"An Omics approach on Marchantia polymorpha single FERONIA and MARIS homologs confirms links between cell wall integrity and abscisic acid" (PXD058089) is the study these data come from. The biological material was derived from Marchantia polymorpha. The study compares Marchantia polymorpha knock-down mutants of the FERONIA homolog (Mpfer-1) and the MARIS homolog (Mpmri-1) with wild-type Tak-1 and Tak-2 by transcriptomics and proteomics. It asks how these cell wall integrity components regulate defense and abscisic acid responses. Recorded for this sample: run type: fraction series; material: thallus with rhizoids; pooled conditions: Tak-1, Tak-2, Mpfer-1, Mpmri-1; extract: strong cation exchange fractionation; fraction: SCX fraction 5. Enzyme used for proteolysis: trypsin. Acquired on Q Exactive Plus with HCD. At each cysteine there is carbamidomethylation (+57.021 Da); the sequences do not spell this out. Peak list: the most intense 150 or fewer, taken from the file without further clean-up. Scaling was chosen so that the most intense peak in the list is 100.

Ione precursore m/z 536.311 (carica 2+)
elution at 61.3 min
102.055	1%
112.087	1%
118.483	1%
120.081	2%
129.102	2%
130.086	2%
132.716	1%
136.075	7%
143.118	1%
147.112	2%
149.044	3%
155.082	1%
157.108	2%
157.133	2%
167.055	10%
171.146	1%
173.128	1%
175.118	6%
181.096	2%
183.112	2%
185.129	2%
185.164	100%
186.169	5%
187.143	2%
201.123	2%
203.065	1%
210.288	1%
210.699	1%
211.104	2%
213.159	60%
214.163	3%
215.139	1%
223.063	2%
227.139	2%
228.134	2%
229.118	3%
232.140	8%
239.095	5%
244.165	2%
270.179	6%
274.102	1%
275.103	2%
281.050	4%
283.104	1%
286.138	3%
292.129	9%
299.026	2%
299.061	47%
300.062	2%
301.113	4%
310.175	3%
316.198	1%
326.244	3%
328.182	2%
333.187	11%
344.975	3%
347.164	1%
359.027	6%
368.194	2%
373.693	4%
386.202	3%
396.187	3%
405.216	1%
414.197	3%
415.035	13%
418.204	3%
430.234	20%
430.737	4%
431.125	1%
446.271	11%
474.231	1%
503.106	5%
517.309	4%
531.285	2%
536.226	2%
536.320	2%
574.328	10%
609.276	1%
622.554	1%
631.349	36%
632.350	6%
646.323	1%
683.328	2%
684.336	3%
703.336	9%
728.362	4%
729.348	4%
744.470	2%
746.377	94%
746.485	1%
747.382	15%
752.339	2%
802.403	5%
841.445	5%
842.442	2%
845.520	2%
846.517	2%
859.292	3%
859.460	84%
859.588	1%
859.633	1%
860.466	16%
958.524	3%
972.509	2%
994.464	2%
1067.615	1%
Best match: LVLN(deam)GGAITGR
Confidence in the match: confident, 99%
Modifications: deamidation on N4 | Chemical formula: C46H82N14O15 | Bonds covered: 10 of 10 | Protein: AIG1-type G domain-containing protein (AXG93_3296s1110, A0A176WM66) | Protein positions: 1443-1453 | Measured neutral mass: 1070.607 Da | Residues the ladder does not order: none
Marked peaks:
185.164  a2
746.377  y8
859.460  y9
213.159  b2
631.349  y7
430.234  y9^2+
860.466  y9 M+1
747.382  y8 M+1
446.271  y4
333.187  y3
574.328  y6
232.140  y2
175.118  y1
632.350  y7 M+1
186.169  a2 M+1
841.445  y9-H2O
517.309  y5
728.362  y8-H2O
373.693  y8^2+
729.348  y8-NH3
301.113  internal-N(deam)GGA
430.737  y9^2+ M+1
229.118  internal-LN(deam)
214.163  b2 M+1
286.138  internal-LN(deam)G
958.524  y10
326.244  b3
157.133  internal-AI-CO
842.442  y9-H2O M+1
187.143  internal-IT-CO
201.123  internal-LN(deam)-CO
185.129  internal-AI
157.108  y1-H2O
215.139  internal-IT
112.087  R-NH3 immonium